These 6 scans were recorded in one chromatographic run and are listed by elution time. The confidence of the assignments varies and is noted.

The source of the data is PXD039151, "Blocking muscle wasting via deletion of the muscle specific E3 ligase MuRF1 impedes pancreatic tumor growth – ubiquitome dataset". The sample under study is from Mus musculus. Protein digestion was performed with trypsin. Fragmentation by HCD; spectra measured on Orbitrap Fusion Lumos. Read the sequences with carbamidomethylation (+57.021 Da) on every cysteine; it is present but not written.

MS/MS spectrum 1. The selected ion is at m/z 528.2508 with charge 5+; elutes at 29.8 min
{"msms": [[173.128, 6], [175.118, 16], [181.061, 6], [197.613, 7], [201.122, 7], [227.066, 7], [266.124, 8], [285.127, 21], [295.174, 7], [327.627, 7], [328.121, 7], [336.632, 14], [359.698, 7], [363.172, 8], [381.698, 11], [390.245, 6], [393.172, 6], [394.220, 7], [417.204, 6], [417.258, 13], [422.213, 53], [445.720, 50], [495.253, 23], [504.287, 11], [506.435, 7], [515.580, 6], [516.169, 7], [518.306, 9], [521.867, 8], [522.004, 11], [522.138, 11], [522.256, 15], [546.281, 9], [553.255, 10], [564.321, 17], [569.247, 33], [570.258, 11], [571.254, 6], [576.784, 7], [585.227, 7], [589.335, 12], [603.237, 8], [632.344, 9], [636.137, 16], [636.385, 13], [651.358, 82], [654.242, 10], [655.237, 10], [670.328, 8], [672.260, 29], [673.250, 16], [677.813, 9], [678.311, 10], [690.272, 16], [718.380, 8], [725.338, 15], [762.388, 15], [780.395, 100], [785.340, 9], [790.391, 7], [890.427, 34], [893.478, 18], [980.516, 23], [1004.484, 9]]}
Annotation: 175.12 [y1], 390.25 [y3], 518.31 [y4], 589.34 [y5], 295.17 [y5²⁺], 718.38 [y6], 359.70 [y6²⁺], 417.20 [y7²⁺], 890.43 [y8], 445.72 [y8²⁺], 495.25 [y9²⁺], 576.78 [y10²⁺], 677.81 [y12²⁺], 266.12 [b2], 422.21 [b4], 569.25 [b5], 285.13 [b5²⁺], 725.34 [b7], 363.17 [b7²⁺], 394.22 [a4], 678.31 [y12²⁺ 13C]
Matches: {"HQGVM[+15.9949]VGMGQK[+114.0429]DSYVGDEAQSKR": 0.99}
Mods: oxidation on M5 and a diglycine remnant of ubiquitin on K11
Chemical formula: C107H173N35O39S2
Error: +4.0 ppm
Matched intensity: 36%
Bond coverage: 14 of 22
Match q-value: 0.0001
Neutral mass: 2636.218 Da

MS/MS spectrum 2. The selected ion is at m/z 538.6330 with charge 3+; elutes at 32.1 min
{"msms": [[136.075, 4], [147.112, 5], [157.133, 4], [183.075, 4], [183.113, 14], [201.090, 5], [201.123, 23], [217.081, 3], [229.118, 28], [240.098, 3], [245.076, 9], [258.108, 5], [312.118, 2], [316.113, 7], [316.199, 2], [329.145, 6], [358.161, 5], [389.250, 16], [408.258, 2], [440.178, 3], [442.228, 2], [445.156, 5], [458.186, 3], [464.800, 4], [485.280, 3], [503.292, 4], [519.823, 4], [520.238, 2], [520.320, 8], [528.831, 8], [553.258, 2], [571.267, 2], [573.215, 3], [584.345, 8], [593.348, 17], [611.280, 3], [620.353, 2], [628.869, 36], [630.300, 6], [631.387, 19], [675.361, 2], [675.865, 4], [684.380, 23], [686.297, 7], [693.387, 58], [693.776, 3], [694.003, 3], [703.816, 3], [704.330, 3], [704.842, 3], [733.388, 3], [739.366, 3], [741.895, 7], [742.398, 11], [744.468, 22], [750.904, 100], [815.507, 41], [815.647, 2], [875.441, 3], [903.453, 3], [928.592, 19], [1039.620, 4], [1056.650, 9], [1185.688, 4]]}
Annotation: 147.11 [y1], 389.25 [y2], 503.29 [y4], 631.39 [y5], 316.20 [y5²⁺], 744.47 [y6], 815.51 [y7], 408.26 [y7²⁺], 928.59 [y8], 464.80 [y8²⁺], 1056.65 [y9], 528.83 [y9²⁺], 1185.69 [y10], 593.35 [y10²⁺], 628.87 [y11²⁺], 693.39 [y12²⁺], 750.90 [y13²⁺], 229.12 [b2], 358.16 [b3], 686.30 [b6], 485.28 [y4-H2O], 1039.62 [y9-NH3], 520.32 [y9-NH3²⁺], 584.35 [y10-H2O²⁺], 620.35 [y11-NH3²⁺], 684.38 [y12-H2O²⁺], 741.90 [y13-H2O²⁺], 201.12 [a2], 217.08 [internal DE-CO], 240.10 [internal EQ-H2O], 245.08 [internal DE], 258.11 [internal EQ], 316.11 [internal DEA], 329.15 [internal AEQ], 442.23 [internal AEQL], 445.16 [internal DEAE], 458.19 [internal EAEQ], 742.40 [y13-H2O²⁺ 13C]
Matches: {"LDEAEQLALKGGK[+114.0429]K": 0.80, "LDEAEQLALK[+114.0429]GGKK": 0.05, "LDEAEQIALK[+114.0429]GGKK": 0.05}
Neutral mass: 1612.877 Da

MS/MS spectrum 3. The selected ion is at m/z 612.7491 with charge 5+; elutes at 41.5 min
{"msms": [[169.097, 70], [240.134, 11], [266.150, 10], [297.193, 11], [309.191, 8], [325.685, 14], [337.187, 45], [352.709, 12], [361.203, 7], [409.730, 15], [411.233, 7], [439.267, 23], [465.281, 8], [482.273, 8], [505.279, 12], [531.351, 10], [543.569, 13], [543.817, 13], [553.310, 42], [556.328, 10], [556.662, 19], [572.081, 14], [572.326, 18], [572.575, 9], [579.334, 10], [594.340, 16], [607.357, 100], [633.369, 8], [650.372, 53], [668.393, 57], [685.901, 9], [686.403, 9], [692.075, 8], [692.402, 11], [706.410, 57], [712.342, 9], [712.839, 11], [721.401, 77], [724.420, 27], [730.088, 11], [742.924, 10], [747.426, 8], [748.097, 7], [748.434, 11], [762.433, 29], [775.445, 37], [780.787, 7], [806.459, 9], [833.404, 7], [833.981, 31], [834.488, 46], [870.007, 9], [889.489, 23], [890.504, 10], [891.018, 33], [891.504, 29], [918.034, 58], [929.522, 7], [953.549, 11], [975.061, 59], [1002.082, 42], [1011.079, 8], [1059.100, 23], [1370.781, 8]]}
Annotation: 531.35 [y5], 1370.78 [y12], 685.90 [y12²⁺], 833.98 [y15²⁺], 556.33 [y15³⁺], 918.03 [y17²⁺], 953.55 [y18²⁺], 1002.08 [y19²⁺], 668.39 [y19³⁺], 692.08 [y20³⁺], 724.42 [y21³⁺], 748.10 [y22³⁺], 411.23 [b3], 482.27 [b4], 553.31 [b5], 650.37 [b6], 325.69 [b6²⁺], 721.40 [b7], 361.20 [b7²⁺], 409.73 [b8²⁺], 889.49 [b9], 240.13 [internal PAA], 266.15 [internal PAP], 297.19 [internal PAK], 337.19 [internal APAP], 465.28 [internal PAPAK], 505.28 [internal PAPAPA], 556.66 [y15³⁺ 13C], 686.40 [y12²⁺ 13C], 748.43 [y22³⁺ 13C], 834.49 [y15²⁺ 13C]
Matches: {"K[+114.0429]PAAAPAPAPAPAPAPAKPKEEKIDLSAIK": 0.90}
Mods: a diglycine remnant of ubiquitin on K1
Chemical formula: C139H231N37O40
Error: -2.9 ppm
Matched intensity: 50%
Bond coverage: 14 of 29
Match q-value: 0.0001
Protein's organism: Mus musculus
Neutral mass: 3058.709 Da

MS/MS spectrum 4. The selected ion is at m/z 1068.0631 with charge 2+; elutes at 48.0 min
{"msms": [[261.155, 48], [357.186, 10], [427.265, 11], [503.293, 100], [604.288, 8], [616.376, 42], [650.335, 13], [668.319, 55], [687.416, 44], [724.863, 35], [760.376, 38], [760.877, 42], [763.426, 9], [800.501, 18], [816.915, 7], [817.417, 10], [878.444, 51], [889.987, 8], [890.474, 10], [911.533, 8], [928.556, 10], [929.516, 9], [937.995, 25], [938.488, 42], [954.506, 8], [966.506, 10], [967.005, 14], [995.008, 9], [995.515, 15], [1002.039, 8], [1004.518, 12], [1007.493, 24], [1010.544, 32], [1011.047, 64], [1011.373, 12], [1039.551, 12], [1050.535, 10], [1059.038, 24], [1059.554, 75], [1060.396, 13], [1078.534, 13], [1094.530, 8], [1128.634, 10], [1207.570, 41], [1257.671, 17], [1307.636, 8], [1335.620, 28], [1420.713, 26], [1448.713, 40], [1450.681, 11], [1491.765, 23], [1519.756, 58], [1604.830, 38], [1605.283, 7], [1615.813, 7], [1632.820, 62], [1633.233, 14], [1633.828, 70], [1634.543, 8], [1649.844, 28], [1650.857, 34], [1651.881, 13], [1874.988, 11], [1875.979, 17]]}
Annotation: 261.16 [y3], 503.29 [y4], 616.38 [y5], 687.42 [y6], 800.50 [y7], 928.56 [y8], 1128.63 [y10], 1257.67 [y11], 889.99 [y15²⁺], 1010.54 [y17²⁺], 650.34 [b5], 763.43 [b6], 878.44 [b7], 1007.49 [b8], 1078.53 [b9], 1207.57 [b10], 604.29 [b10²⁺], 1335.62 [b11], 668.32 [b11²⁺], 1448.71 [b12], 724.86 [b12²⁺], 1519.76 [b13], 760.38 [b13²⁺], 1632.82 [b14], 816.92 [b14²⁺], 1874.99 [b15], 938.00 [b15²⁺], 966.51 [b16²⁺], 995.01 [b17²⁺], 911.53 [y8-NH3], 1002.04 [y17-NH3²⁺], 1615.81 [b14-NH3], 1050.54 [a9], 1307.64 [a11], 1420.71 [a12], 1604.83 [a14], 1059.04 [precursor-H2O²⁺], 1059.55 [precursor-NH3²⁺], 357.19 [internal K[+114.0429]GG], 427.27 [internal ALK[+114.0429]], 760.88 [b13²⁺ 13C], 817.42 [b14²⁺ 13C], 967.01 [b16²⁺ 13C], 995.52 [b17²⁺ 13C], 1011.05 [y17²⁺ 13C], 1633.83 [b14 13C], 1875.98 [b15 13C]
Matches: {"DLQHRLDEAEQLALK[+114.0429]GGK": 0.50, "DLQHRLDEAEQIALK[+114.0429]GGK": 0.50}
Leucine and isoleucine cannot be told apart here.
Neutral mass: 2134.112 Da

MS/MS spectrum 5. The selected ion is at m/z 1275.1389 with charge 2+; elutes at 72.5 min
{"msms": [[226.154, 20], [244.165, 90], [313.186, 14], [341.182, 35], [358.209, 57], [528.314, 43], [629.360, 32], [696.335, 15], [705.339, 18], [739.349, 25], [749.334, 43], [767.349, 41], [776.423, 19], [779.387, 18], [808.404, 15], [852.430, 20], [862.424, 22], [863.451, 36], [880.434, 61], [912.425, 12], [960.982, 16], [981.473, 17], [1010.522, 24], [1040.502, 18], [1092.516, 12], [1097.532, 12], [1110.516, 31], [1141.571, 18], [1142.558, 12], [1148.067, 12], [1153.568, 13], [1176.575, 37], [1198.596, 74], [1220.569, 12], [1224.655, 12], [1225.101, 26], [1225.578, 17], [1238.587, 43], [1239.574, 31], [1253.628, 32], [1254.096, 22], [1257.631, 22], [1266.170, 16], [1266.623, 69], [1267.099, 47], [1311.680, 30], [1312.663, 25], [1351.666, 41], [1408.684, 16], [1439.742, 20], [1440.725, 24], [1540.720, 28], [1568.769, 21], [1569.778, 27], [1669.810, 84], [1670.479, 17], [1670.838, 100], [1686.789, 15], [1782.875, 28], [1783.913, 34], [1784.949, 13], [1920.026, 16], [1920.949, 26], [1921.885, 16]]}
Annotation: 244.17 [y2], 358.21 [y3], 528.31 [y5], 629.36 [y6], 776.42 [y7], 863.45 [y8], 1010.52 [y9], 1141.57 [y10], 1198.60 [y11], 1311.68 [y12], 1439.74 [y13], 1568.77 [y14], 1669.81 [y15], 1782.88 [y16], 767.35 [b7], 880.43 [b8], 981.47 [b9], 1110.52 [b10], 1238.59 [b11], 1351.67 [b12], 1408.68 [b13], 1686.79 [b15], 1153.57 [b21²⁺], 226.15 [y2-H2O], 341.18 [y3-NH3], 749.33 [b7-H2O], 862.42 [b8-H2O], 1092.52 [b10-H2O], 1220.57 [b11-H2O], 696.34 [b13-NH3²⁺], 739.35 [a7], 852.43 [a8], 1266.62 [precursor-NH3²⁺], 1569.78 [y14 13C]
Matches: {"TPGTWSHITEQIGMFSFTGLNPK": 0.90}
Mods: none
Chemical formula: C116H173N29O34S
Error: +8.3 ppm
Matched intensity: 62%
Bond coverage: 14 of 22
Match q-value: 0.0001
Protein's organism: Mus musculus
Neutral mass: 2548.263 Da

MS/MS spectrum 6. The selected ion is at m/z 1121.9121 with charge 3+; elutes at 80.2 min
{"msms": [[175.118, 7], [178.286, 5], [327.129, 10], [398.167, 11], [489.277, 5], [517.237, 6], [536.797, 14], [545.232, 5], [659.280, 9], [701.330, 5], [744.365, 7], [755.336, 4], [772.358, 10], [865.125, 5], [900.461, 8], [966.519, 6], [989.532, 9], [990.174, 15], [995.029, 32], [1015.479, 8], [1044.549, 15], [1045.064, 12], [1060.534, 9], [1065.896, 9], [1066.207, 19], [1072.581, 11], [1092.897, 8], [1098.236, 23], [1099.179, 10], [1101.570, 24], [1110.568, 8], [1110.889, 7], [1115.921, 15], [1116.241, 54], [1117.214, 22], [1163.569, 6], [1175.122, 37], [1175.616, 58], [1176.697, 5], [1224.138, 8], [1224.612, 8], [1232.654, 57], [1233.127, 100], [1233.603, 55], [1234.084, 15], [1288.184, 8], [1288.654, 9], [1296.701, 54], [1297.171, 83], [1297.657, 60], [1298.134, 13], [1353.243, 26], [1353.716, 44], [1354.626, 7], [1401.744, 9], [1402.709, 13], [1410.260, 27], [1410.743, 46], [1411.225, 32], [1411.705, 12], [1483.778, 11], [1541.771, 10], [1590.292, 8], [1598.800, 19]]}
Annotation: 175.12 [y1], 489.28 [y4], 1072.58 [y9], 536.80 [y9²⁺], 966.52 [y17²⁺], 995.03 [y18²⁺], 1044.55 [y19²⁺], 1101.57 [y20²⁺], 1175.12 [y21²⁺], 1232.65 [y22²⁺], 1296.70 [y23²⁺], 1353.24 [y24²⁺], 1410.26 [y25²⁺], 1483.78 [y26²⁺], 398.17 [b4], 545.23 [b5], 659.28 [b6], 772.36 [b7], 900.46 [b8], 1015.48 [b9], 1224.61 [b22²⁺], 1224.14 [y22-NH3²⁺], 1288.18 [y23-NH3²⁺], 1401.74 [y25-NH3²⁺], 755.34 [b7-NH3], 517.24 [a5], 744.37 [a7], 1115.92 [precursor-H2O³⁺], 1116.24 [precursor-NH3³⁺], 327.13 [internal PND], 701.33 [internal PNDFNL], 1175.62 [y21²⁺ 13C]
Matches: {"APNDFNLKDFNVGGYIQAVLDRNLAENISR": 0.90}
Mods: none
Chemical formula: C148H231N43O47
Error: +4.1 ppm
Matched intensity: 45%
Bond coverage: 14 of 29
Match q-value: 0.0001
Neutral mass: 3362.714 Da